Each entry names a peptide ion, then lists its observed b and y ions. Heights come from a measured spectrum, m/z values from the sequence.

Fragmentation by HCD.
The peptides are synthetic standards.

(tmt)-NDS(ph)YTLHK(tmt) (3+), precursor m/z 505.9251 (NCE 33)
257.171 100 y(2)++
313.713 20 y(3)++
344.213 2 b(1)
364.237 6 y(4)++
376.276 62 y(1)
445.768 8 y(5)++
459.240 10 b(2)
513.335 75 y(2)
529.268 4 y(6)++
626.419 11 y(3)
727.466 2 y(4)
890.349 1 b(5)

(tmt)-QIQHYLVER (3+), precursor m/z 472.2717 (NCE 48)
175.119 33 y(1)
304.162 5 y(2)
358.229 100 b(1)
368.719 3 b(4)++
403.230 8 y(3)
471.313 32 b(2)
516.314 13 y(4)
599.371 18 b(3)
679.377 8 y(5)
816.436 1 y(6)

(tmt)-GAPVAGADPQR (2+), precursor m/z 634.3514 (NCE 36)
175.119 10 y(1)
287.192 4 b(1)
358.229 17 b(2)
400.230 100 y(3)
455.282 1 b(3)
554.350 5 b(4)
625.387 4 b(5)
682.409 2 b(6)
714.353 1 y(7)
753.446 2 b(7)
868.473 36 b(8)
910.474 5 y(9)

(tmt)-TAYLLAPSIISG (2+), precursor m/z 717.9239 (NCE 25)
163.071 5 y(2)
276.155 8 y(3)
565.318 3 b(3)
573.324 22 y(6)
644.361 2 y(7)
678.402 9 b(4)
791.486 29 b(5)
862.524 100 b(6)
1046.608 12 b(8)
1159.692 14 b(9)
1272.776 2 b(10)

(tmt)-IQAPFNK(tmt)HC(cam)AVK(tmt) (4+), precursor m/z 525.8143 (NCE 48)
343.254 54 b(1)
376.276 59 y(1)
422.239 2 y(5)++
471.313 100 b(2)
475.344 29 y(2)
542.350 75 b(3)
546.381 26 y(3)
600.868 2 y(6)++
629.390 12 b(7)++
639.403 2 b(4)
657.889 2 y(7)++
706.412 18 y(4)
731.424 2 y(8)++
779.950 1 y(9)++
786.471 4 b(5)
843.471 4 y(5)
900.514 4 b(6)

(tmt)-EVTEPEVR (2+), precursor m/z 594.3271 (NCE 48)
175.119 84 y(1)
274.187 100 y(2)
359.213 60 b(1)
403.230 1 y(3)
458.281 29 b(2)
500.283 36 y(4)
559.329 20 b(3)
629.325 2 y(5)
688.371 27 b(4)
730.373 2 y(6)
785.424 3 b(5)
829.441 5 y(7)
914.467 3 b(6)

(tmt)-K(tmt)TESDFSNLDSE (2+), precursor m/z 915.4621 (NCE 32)
148.060 5 y(1)
235.092 10 y(2)
350.119 2 y(3)
463.203 1 y(4)
577.246 2 y(5)
583.827 20 b(6)++
587.428 8 b(1)
627.343 33 b(7)++
684.364 100 b(8)++
688.476 2 b(2)
740.906 25 b(9)++
798.419 93 b(10)++
817.518 5 b(3)
841.935 12 b(11)++
904.550 2 b(4)
1019.577 16 b(5)
1166.646 5 b(6)
1253.678 5 b(7)
1367.721 7 b(8)

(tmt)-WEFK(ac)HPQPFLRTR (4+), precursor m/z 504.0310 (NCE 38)
175.119 7 y(1)
276.167 3 y(2)
338.866 5 y(8)+++
384.553 5 y(9)+++
395.240 41 y(6)++
416.250 9 b(1)
441.254 1 y(10)+++
459.269 9 y(7)++
490.277 4 y(11)+++
500.266 6 b(5)++
507.796 100 y(8)++
545.292 21 b(2)
576.325 10 y(9)++
612.822 4 b(7)++
661.378 2 y(10)++
692.361 12 b(3)
734.912 2 y(11)++
789.473 13 y(6)
799.434 2 y(12)++
862.466 15 b(4)
999.525 1 b(5)
1014.584 1 y(8)

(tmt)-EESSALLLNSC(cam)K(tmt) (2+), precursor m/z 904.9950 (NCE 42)
359.213 49 b(1)
376.276 33 y(1)
488.255 50 b(2)
536.306 17 y(2)
575.287 25 b(3)
623.338 25 y(3)
662.319 65 b(4)
733.357 100 b(5)
737.381 32 y(4)
846.441 96 b(6)
850.465 29 y(5)
959.525 47 b(7)
963.549 15 y(6)

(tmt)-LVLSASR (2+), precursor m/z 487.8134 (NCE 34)
175.119 100 y(1)
262.151 6 y(2)
333.188 5 y(3)
343.254 54 b(1)
420.220 12 y(4)
442.323 41 b(2)
533.304 19 y(5)
555.407 23 b(3)
632.373 29 y(6)
642.439 24 b(4)
713.476 21 b(5)
800.508 15 b(6)

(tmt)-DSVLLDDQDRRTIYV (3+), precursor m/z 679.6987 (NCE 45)
118.086 8 y(1)
281.150 19 y(2)
345.197 28 b(1)
404.245 33 y(6)++
432.229 58 b(2)
461.759 2 y(7)++
525.788 14 y(8)++
531.298 100 b(3)
583.302 9 y(9)++
644.382 61 b(4)
651.382 5 y(5)
693.857 3 b(10)++
757.466 9 b(5)
807.484 4 y(6)
846.949 3 y(14)++
872.493 17 b(6)
987.520 10 b(7)
1230.605 3 b(9)

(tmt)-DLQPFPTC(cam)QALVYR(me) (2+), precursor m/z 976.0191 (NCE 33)
189.135 18 y(1)
345.197 45 b(1)
352.198 3 y(2)
458.281 34 b(2)
561.292 6 y(9)++
564.350 3 y(4)
586.340 100 b(3)
635.388 3 y(5)
683.393 5 b(4)
830.461 26 b(5)
923.477 3 y(7)
1028.561 2 b(7)
1121.577 26 y(9)
1268.646 5 y(10)
1365.698 53 y(11)
1493.757 6 y(12)
1500.772 3 b(11)
1606.841 7 y(13)

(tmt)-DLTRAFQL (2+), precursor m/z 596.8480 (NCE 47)
132.102 14 y(1)
260.160 6 y(2)
345.197 100 b(1)
358.219 32 b(4)++
393.737 6 b(5)++
407.229 4 y(3)
458.281 74 b(2)
467.271 5 b(6)++
559.329 43 b(3)
634.367 6 y(5)
735.415 39 y(6)
848.499 30 y(7)

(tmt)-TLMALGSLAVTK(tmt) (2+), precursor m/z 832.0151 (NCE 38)
331.218 76 b(1)
376.276 81 y(1)
444.302 86 b(2)
477.323 83 y(2)
575.342 97 b(3)
576.392 35 y(3)
646.380 100 b(4)
647.429 45 y(4)
759.464 49 b(5)
760.513 24 y(5)
816.485 28 b(6)
847.545 26 y(6)
903.517 45 b(7)
904.567 75 y(7)
1016.601 23 b(8)
1017.651 39 y(8)
1087.638 40 b(9)
1088.688 45 y(9)
1186.707 18 b(10)
1219.728 21 y(10)
1287.754 9 b(11)
1332.812 11 y(11)